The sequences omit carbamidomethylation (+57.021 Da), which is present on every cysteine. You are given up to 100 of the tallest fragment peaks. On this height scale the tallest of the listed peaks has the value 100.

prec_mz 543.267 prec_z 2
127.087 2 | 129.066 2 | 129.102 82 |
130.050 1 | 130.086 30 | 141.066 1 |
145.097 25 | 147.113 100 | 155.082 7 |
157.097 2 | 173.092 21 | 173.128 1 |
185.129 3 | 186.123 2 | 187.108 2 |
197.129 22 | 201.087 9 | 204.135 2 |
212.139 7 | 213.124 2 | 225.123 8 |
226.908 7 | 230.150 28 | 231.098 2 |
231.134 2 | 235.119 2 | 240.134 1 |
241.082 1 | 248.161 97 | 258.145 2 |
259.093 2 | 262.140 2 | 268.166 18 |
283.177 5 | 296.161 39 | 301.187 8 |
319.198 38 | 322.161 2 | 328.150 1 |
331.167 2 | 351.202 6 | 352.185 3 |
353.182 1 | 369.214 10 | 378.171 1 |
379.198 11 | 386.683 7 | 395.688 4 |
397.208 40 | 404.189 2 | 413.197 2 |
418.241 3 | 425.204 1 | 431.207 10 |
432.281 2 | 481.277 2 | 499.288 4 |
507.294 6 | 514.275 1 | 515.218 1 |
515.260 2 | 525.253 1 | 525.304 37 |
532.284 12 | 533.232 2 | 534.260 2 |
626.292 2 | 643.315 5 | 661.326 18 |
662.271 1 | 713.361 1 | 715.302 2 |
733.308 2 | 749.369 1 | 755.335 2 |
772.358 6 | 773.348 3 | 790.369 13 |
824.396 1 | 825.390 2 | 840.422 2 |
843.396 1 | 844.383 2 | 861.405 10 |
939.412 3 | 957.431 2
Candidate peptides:
* [Gln->pyro-Glu]-QLAEENRDK - 99%
Modified residues: cyclisation to pyroglutamate on the N-terminus
Formula: C44H72N14O18
Calculated monoisotopic mass: 1084.5149 Da
Intensity explained: 54%
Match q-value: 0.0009
Measured neutral mass: 1084.519 Da
Assignments:
y1+ +K 147.113
y2+ +D 262.140
y3+ +R 418.241
y4+ +N 532.284
y5+ +E 661.326
y5++ 331.167
y6+ +E 790.369
y6++ 395.688
y7+ +A 861.405
y7++ 431.207
b2+ +[Gln->pyro-Glu]-QL 225.123
b3+ +A 296.161
b4+ +E 425.204
b7+ +ENR 824.396
b8+ +D 939.412
y1-H2O+ 129.102
y1-NH3+ 130.086
y4-H2O+ 514.275
y4-NH3+ 515.260
y5-H2O+ 643.315
y5-H2O++ 322.161
y6-H2O+ 772.358
y6-NH3+ 773.348
y6-H2O++ 386.683
y7-H2O+ 843.396
y7-NH3+ 844.383
b7-NH3++ 404.189
a2+ 197.129
a3+ 268.166
a4+ 397.208
precursor-H2O++ 534.260
ENRD internal 515.218

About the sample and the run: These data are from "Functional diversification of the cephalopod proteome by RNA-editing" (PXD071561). The sample material stems from Doryteuthis pealeii. The peptides come from proteins digested with trypsin. Acquired on Orbitrap Exploris 480 with HCD.